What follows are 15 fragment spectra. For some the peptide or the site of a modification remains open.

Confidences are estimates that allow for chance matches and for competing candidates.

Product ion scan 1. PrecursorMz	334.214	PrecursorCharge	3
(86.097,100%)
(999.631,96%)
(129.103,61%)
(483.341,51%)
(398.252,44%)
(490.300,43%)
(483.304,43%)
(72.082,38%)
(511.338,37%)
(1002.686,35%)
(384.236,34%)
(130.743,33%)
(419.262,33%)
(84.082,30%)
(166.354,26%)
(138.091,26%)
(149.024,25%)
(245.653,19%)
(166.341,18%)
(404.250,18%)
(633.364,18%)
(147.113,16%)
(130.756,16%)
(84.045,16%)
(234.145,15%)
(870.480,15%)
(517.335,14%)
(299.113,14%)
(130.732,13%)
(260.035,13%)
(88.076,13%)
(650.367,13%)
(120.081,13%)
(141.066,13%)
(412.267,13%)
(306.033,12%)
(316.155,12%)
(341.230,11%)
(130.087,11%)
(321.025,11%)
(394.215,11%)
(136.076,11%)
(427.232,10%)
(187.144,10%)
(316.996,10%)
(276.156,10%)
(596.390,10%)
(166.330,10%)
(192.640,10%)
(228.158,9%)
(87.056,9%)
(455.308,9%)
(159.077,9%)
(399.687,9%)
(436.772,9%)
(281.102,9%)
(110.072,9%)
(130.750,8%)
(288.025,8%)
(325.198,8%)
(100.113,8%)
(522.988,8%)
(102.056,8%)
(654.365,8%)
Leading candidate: ARIGIAGSKK (strong, 95%)
Modified residues: none | Cleavages seen: 5 of 9 | Protein match: Nuclear factor of activated T-cells 5 (NFAT5, O94916) | Residues: 397-406
Fragment ions:
147.113 → y(1) +K
419.262 → y(4) +GSK
490.300 → y(5) +A
245.653 → y(5)++
341.230 → b(3) +ARI
398.252 → b(4) +G
511.338 → b(5) +I
129.103 → y(1)-H2O
130.087 → y(1)-NH3
483.341 → a(5)
84.082 → imm K-NH3
86.097 → imm L/I

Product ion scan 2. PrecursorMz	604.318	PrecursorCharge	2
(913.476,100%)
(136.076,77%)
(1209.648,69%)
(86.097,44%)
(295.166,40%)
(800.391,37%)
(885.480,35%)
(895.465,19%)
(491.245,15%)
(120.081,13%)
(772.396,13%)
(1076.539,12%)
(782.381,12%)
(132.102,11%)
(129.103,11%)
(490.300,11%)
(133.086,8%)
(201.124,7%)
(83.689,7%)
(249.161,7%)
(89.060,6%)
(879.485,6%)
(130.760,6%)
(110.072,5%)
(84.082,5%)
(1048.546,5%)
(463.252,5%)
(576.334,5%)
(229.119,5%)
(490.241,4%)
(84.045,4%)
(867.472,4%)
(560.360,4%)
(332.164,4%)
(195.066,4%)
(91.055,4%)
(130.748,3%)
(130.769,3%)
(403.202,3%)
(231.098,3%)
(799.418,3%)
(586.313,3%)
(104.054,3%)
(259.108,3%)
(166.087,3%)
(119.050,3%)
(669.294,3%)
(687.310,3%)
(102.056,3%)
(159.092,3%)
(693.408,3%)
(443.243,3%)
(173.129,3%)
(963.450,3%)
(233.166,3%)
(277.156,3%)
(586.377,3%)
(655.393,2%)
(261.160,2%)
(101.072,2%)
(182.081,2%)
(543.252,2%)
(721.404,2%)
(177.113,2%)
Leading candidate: EEQRSGLIYL (strong, 90%)
Modified residues: none | Cleavages seen: 5 of 9 | Protein match: DNA-binding protein Ikaros (IKZF1, Q13422) | Residues: 405-414
Fragment ions:
132.102 → y(1) +L
295.166 → y(2) +Y
543.252 → b(4)
687.310 → b(6) +SG
800.391 → b(7) +L
913.476 → b(8) +I
1076.539 → b(9) +Y
277.156 → y(2)-H2O
669.294 → b(6)-H2O
782.381 → b(7)-H2O
895.465 → b(8)-H2O
102.056 → a(1)
231.098 → a(2)
772.396 → a(7)
885.480 → a(8)
1048.546 → a(9)
84.045 → imm E-H2O
86.097 → imm L/I
101.072 → imm Q
136.076 → imm Y

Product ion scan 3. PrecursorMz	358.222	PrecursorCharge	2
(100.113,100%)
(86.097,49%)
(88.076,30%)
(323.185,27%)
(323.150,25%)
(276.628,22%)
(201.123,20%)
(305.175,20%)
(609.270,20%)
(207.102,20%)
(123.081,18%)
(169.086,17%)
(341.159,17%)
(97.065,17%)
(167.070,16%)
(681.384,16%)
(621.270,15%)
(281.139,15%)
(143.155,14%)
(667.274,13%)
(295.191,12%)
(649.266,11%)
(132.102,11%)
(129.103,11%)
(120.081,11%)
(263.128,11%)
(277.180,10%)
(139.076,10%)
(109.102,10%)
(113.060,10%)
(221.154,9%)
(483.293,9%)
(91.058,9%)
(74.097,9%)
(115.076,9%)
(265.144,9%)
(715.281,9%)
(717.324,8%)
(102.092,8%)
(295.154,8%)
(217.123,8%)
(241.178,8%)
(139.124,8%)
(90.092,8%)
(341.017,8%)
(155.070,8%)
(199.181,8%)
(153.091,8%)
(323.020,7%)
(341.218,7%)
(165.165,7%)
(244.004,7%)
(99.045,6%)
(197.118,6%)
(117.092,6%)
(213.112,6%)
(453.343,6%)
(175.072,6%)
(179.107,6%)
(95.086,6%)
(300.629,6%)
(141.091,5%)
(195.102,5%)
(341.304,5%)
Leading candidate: no confident match

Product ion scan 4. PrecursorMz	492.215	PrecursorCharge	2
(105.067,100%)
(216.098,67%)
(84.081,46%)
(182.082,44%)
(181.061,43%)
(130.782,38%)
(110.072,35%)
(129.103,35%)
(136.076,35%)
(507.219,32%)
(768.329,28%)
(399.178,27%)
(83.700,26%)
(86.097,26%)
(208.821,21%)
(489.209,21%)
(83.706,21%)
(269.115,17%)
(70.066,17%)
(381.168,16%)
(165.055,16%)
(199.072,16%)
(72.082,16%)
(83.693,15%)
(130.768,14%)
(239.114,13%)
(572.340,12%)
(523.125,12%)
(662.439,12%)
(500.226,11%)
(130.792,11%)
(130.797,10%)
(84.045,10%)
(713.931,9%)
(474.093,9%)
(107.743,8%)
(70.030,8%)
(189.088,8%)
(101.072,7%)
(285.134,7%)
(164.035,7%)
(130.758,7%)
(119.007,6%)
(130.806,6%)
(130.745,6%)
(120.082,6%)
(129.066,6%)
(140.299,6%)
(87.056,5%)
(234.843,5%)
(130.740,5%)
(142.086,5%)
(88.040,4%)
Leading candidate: SQNFHTSY (moderate, 80%) / other (very weak, 20%)
Fragment ions:
182.082 → y(1) +Y
269.115 → y(2) +S
507.219 → y(4) +HT
768.329 → y(6) +NF
216.098 → b(2) +SQ
489.209 → y(4)-H2O
199.072 → b(2)-NH3
399.178 → internal NFH
500.226 → internal NFHT
84.045 → imm Q-NH3
87.056 → imm N
101.072 → imm Q
110.072 → imm H
120.082 → imm F
136.076 → imm Y

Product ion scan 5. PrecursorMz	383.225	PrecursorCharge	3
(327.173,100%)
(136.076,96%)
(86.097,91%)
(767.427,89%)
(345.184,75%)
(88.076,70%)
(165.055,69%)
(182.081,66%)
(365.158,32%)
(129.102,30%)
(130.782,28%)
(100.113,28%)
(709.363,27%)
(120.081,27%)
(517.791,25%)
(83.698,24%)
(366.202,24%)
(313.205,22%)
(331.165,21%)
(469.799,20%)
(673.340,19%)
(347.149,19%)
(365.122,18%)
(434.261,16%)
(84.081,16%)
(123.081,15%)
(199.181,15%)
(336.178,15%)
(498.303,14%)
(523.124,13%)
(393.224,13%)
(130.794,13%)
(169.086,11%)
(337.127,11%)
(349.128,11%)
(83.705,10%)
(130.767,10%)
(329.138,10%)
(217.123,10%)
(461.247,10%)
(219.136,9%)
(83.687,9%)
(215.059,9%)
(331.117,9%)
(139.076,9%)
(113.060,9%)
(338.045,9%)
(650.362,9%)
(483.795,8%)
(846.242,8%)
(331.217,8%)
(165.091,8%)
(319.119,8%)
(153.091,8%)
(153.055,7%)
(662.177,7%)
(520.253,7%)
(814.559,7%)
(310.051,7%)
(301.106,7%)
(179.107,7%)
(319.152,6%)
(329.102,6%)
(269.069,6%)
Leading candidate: LIRDNRVVY (strong, 95%)
Modified residues: none | Cleavages seen: 5 of 8 | Protein match: T-complex protein 1 subunit epsilon (CCT5, P48643) | Residues: 412-420
Fragment ions:
182.081 → y(1) +Y
650.362 → y(5)
461.247 → y(7)++ +RD
517.791 → y(8)++ +I
498.303 → b(4)
434.261 → b(7)++ +NRV
483.795 → b(8)++ +V
199.181 → a(2)
86.097 → imm L/I
136.076 → imm Y

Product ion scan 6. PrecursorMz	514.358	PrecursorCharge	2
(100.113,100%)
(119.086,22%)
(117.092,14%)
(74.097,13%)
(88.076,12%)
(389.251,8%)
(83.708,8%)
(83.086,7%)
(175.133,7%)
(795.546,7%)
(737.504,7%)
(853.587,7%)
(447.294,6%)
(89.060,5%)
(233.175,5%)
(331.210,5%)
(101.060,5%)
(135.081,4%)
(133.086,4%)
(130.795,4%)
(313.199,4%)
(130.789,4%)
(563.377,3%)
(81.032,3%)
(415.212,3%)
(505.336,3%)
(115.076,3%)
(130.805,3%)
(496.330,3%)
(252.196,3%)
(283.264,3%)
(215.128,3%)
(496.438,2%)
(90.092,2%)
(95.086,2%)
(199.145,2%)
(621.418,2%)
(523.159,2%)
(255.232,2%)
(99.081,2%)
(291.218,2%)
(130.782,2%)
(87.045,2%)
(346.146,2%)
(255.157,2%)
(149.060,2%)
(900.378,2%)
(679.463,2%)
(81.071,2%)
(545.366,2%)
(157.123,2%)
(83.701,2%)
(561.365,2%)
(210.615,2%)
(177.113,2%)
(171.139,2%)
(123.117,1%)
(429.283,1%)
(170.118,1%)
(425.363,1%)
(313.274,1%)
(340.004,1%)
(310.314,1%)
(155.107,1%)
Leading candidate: not identified

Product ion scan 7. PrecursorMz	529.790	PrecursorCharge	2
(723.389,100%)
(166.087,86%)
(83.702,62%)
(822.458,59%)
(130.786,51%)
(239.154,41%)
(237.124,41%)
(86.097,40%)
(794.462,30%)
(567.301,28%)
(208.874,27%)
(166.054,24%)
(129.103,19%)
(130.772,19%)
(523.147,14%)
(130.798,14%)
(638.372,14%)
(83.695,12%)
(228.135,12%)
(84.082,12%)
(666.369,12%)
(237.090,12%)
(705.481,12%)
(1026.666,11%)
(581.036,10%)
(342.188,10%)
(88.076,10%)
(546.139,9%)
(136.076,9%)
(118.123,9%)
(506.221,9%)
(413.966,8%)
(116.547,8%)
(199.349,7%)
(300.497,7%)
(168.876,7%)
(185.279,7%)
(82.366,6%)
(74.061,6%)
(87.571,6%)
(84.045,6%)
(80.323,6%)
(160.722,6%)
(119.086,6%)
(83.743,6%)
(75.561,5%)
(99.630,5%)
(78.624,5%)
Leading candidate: RANPQVGVAF (very strong, 98%)
Modified residues: none | Cleavages seen: 6 of 9 | Protein match: X-ray repair cross-complementing protein 5 (XRCC5, P13010) | Residues: 400-409
Fragment ions:
166.087 → y(1) +F
237.124 → y(2) +A
342.188 → b(3) +RAN
567.301 → b(5) +PQ
666.369 → b(6) +V
723.389 → b(7) +G
822.458 → b(8) +V
638.372 → a(6)
794.462 → a(8)
228.135 → internal GVA
84.045 → imm Q-NH3

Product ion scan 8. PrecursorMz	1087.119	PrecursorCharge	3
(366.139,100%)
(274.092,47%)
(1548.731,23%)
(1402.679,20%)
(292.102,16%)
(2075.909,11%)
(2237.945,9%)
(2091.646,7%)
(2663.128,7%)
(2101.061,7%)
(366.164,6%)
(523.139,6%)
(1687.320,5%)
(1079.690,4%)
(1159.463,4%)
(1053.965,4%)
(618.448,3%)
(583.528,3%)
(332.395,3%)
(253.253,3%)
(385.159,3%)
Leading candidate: no reliable match

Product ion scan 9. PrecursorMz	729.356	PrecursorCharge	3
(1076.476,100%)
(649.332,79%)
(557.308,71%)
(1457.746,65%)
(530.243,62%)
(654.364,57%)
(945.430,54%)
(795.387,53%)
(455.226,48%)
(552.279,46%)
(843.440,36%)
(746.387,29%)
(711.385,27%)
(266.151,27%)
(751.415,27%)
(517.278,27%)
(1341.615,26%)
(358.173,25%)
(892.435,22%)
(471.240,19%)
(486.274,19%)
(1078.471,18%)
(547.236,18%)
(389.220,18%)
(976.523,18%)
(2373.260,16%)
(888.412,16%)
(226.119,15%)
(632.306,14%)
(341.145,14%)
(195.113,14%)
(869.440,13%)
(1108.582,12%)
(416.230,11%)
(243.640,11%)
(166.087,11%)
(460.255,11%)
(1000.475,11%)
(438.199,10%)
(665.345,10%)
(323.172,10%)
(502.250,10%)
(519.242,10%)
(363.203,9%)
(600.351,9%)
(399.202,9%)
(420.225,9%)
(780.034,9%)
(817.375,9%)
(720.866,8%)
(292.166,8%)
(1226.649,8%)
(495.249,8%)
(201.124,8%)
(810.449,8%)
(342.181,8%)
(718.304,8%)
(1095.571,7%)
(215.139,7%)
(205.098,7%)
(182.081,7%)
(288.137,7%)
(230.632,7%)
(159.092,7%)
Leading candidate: unassigned

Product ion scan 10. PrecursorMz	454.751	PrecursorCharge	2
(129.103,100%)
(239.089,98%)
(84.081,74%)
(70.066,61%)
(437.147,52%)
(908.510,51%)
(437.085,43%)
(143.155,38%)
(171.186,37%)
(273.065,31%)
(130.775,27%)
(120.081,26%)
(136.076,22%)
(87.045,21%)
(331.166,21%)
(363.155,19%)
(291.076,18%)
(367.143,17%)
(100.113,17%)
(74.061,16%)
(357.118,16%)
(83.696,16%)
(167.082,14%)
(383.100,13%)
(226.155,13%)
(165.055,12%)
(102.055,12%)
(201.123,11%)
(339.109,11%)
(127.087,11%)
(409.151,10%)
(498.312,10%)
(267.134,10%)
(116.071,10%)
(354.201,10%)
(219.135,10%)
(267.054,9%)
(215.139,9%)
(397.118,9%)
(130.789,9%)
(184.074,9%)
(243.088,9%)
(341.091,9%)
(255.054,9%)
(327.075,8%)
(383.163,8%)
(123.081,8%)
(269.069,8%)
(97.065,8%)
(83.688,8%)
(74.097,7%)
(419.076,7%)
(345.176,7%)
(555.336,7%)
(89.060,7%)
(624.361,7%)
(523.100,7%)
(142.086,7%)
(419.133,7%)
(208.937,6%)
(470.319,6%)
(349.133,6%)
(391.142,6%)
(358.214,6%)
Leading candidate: no peptide assigned

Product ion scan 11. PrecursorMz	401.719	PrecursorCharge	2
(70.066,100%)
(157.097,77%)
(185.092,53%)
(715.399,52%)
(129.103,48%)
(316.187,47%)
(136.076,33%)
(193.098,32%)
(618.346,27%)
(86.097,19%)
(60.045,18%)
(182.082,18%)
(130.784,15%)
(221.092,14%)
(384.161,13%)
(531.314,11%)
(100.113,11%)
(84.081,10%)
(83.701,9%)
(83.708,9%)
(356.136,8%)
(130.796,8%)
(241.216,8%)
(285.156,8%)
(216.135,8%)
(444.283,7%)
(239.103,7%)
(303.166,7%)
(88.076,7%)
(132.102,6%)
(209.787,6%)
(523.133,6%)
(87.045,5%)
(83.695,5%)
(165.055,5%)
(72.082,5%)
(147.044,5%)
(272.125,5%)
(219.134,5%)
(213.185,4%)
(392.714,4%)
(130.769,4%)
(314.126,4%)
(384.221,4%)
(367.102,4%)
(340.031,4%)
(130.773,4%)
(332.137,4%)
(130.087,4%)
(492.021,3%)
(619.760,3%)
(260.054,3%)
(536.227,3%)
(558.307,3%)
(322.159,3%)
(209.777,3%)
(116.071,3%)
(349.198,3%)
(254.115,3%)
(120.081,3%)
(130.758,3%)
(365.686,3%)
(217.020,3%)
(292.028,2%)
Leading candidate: SPSSKPSL (very strong, 98%)
Modified residues: none | Cleavages seen: 7 of 7 | Protein match: Pre-mRNA-processing factor 17 (CDC40, O60508) | Residues: 43-50
Fragment ions:
132.102 → y(1) +L
219.134 → y(2) +S
316.187 → y(3) +P
444.283 → y(4) +K
531.314 → y(5) +S
618.346 → y(6) +S
715.399 → y(7) +P
185.092 → b(2) +SP
272.125 → b(3) +S
349.198 → y(7)-H2O++
254.115 → b(3)-H2O
60.045 → a(1)
157.097 → a(2)
392.714 → p-H2O++
216.135 → internal SK
285.156 → internal SSK-H2O
303.166 → internal SSK
70.066 → imm P
84.081 → imm K-NH3
86.097 → imm L/I

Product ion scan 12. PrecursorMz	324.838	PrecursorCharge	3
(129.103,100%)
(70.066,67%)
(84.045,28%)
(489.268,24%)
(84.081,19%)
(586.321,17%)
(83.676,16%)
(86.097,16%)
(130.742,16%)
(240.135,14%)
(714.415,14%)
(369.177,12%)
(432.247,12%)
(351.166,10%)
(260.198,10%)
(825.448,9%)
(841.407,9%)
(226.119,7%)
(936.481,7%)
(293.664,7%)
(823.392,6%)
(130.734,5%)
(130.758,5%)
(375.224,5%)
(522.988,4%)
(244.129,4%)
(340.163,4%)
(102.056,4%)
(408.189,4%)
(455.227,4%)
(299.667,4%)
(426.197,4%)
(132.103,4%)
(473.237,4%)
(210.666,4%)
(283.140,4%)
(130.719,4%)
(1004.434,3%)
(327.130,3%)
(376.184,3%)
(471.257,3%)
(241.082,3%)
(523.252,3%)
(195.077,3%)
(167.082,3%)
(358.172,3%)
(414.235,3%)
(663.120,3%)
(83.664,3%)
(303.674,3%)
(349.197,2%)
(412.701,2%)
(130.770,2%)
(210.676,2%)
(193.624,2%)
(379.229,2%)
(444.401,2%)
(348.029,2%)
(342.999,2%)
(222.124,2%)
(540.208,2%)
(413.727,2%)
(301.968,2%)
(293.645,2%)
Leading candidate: EEKPGGDKL (very strong, 99%)
Modified residues: none | Cleavages seen: 7 of 8 | Protein match: Denticleless protein homolog (DTL, Q9NZJ0) | Residues: 395-403
Fragment ions:
132.103 → y(1) +L
260.198 → y(2) +K
375.224 → y(3) +D
432.247 → y(4) +G
489.268 → y(5) +G
586.321 → y(6) +P
293.664 → y(6)++
714.415 → y(7) +K
841.407 → b(8)
414.235 → y(4)-H2O
471.257 → y(5)-H2O
349.197 → y(7)-NH3++
825.448 → y(8)-H2O
241.082 → b(2)-H2O
369.177 → b(3)-H2O
523.252 → b(5)-H2O
823.392 → b(8)-H2O
102.056 → a(1)
244.129 → internal DK
327.130 → internal PGGD
358.172 → internal GGDK
455.227 → internal PGGDK
70.066 → imm P
84.045 → imm E-H2O
84.081 → imm K-NH3
86.097 → imm L/I

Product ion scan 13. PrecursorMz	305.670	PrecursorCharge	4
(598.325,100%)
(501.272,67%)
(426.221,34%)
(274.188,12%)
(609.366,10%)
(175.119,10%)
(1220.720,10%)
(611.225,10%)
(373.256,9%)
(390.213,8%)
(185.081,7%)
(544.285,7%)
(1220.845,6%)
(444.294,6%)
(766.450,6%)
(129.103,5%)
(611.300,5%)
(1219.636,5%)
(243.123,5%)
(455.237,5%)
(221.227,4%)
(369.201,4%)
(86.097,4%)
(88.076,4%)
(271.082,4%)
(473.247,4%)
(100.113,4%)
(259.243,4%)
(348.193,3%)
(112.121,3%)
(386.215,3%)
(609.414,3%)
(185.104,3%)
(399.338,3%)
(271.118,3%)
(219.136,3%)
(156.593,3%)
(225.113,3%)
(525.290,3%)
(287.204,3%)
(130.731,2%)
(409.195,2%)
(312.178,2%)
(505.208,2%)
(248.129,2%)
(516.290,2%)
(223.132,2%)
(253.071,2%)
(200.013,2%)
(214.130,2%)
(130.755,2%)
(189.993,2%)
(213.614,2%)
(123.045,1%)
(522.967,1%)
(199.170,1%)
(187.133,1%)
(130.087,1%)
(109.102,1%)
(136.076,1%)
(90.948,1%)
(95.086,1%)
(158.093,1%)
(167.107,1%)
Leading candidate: RRMGPPVGGHR (very strong, 99%)
Modified residues: none | Cleavages seen: 7 of 10 | Protein match: Heterogeneous nuclear ribonucleoprotein L (HNRNPL, P14866) | Residues: 343-353
Fragment ions:
175.119 → y(1) +R
312.178 → y(2) +H
156.593 → y(2)++
369.201 → y(3) +G
185.104 → y(3)++
426.221 → y(4) +G
213.614 → y(4)++
525.290 → y(5) +V
501.272 → b(4)
598.325 → b(5) +P
348.193 → b(6)++ +P
158.093 → y(1)-NH3
409.195 → y(4)-NH3

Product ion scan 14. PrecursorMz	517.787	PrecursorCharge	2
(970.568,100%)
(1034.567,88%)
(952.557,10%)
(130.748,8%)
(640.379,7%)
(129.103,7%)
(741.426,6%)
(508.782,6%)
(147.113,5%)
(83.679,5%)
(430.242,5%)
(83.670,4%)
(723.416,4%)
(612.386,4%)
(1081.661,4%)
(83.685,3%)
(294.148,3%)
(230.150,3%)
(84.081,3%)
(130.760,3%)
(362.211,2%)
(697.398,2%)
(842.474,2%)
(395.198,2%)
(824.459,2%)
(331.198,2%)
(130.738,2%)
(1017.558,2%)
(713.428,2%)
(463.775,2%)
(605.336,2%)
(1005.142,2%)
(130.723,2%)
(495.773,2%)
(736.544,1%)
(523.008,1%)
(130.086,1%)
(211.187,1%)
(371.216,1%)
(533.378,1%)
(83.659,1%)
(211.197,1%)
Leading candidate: TATRPITKM[+15.9949] (moderate, 65%) / other (very weak, 35%)
Fragment ions:
294.148 → y(2) +KM[+15.9949]
395.198 → y(3) +T
605.336 → y(5) +PI
430.242 → b(4)
640.379 → b(6) +PI
741.426 → b(7) +T
371.216 → b(7)++
230.150 → y(2)-CH4SO
331.198 → y(3)-CH4SO
723.416 → b(7)-H2O
362.211 → b(7)-H2O++
612.386 → a(6)
713.428 → a(7)
508.782 → p-H2O++
1034.567 → p
84.081 → imm K-NH3

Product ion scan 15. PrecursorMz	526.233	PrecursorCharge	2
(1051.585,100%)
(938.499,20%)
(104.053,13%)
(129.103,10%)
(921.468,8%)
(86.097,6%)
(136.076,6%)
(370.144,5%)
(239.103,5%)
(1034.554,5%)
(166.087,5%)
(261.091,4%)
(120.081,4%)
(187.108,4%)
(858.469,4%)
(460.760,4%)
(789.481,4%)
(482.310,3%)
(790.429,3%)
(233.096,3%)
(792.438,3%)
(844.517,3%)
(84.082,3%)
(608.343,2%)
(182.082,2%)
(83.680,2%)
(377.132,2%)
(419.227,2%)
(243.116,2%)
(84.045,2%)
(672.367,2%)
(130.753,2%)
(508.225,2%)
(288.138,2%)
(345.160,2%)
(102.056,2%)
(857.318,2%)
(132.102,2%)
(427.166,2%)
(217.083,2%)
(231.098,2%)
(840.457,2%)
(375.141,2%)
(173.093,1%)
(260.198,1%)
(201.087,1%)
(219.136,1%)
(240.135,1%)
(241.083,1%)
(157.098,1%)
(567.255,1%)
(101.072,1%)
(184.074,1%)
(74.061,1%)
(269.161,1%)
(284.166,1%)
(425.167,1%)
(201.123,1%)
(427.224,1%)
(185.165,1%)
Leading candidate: no peptide assigned

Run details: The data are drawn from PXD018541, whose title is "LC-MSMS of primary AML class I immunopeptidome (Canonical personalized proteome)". The sample under study is from Homo sapiens. The analysis was done without digesting the sample with a protease. Measurements were performed with Q Exactive HF as the instrument.